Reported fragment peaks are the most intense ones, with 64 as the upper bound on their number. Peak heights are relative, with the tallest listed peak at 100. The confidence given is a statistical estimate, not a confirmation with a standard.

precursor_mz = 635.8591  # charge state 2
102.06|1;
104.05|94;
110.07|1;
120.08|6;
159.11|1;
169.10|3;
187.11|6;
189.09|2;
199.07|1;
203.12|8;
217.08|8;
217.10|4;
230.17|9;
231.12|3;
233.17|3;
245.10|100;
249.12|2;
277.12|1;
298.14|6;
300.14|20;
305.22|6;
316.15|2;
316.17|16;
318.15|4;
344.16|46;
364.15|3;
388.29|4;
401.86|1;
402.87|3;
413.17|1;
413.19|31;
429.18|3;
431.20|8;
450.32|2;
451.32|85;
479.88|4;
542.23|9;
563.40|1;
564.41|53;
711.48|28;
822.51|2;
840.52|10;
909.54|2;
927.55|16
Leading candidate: (ac)-AMVSEFLK(tmtpro)
Est. probability: 99%
Other candidates: nothing close
PTMs: acetylation on the N-terminus and a TMTpro tag on K8
Elemental formula: C52[13C]7H96N10[15N]2O16S
Precursor error: +5.7 ppm
Matched intensity: 95%
Bonds covered: 6 of 7
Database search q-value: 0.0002
Taxon: Mus musculus
Measured neutral mass: 1269.704 Da
Order not shown by the fragments: A1-M2
Identified fragments:
| m/z | ion |
|---|---|
| 102.06 | Imm-E |
| 104.05 | Imm-M |
| 120.08 | Imm-F |
| 159.11 | VS-CO internal |
| 169.10 | VS-H2O internal |
| 187.11 | VS internal |
| 189.09 | SE-CO internal |
| 199.07 | SE-H2O internal |
| 203.12 | MV-CO internal |
| 217.08 | SE internal |
| 217.10 | a2 |
| 231.12 | MV internal |
| 245.10 | b2 |
| 249.12 | EF-CO internal |
| 277.12 | EF internal |
| 298.14 | VSE-H2O internal |
| 300.14 | MVS-H2O internal |
| 305.22 | whole tag |
| 316.15 | VSE internal |
| 316.17 | a3 |
| 318.15 | MVS internal |
| 344.16 | b3 |
| 364.15 | SEF internal |
| 413.19 | b4-H2O |
| 431.20 | b4 |
| 451.32 | y1 |
| 542.23 | b5-H2O |
| 564.41 | y2 |
| 711.48 | y3 |
| 822.51 | y4-H2O |
| 840.52 | y4 |
| 909.54 | y5-H2O |
| 927.55 | y5 |

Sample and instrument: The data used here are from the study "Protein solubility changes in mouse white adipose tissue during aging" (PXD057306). Species: Mus musculus. Sample details: run type: fraction series; material: white adipose tissue; fraction: basic pH reverse phase fraction 34. Proteins were subjected to digestion with trypsin. MS instrument: Q Exactive HF | fragmentation: HCD.